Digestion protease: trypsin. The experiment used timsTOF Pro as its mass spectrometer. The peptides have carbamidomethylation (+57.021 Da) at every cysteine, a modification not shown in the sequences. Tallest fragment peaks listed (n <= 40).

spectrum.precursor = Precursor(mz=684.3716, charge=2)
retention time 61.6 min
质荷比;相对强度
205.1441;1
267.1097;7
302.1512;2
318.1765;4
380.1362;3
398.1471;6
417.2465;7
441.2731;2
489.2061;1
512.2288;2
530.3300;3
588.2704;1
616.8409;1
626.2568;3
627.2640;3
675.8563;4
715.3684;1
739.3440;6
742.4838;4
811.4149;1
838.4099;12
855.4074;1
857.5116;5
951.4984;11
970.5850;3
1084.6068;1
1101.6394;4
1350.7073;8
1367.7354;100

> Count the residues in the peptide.
A total of 12 residues.

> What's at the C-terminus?
Lysine (K)

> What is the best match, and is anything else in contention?
1. HEMLDIVIVNGK (99%)

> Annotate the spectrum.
{"y3": 318.1765, "y4": 417.2465, "y5": 530.3300, "y7": 742.4838, "y8": 857.5116, "y9": 970.5850, "y10": 1101.6394, "b2": 267.1097, "b3": 398.1471, "b5": 626.2568, "b6": 739.3440, "b7": 838.4099, "b8": 951.4984, "y10-NH3": 1084.6068, "b3-H2O": 380.1362, "p-NH3++": 675.8563, "p": 1367.7354, "int. LDIV": 441.2731}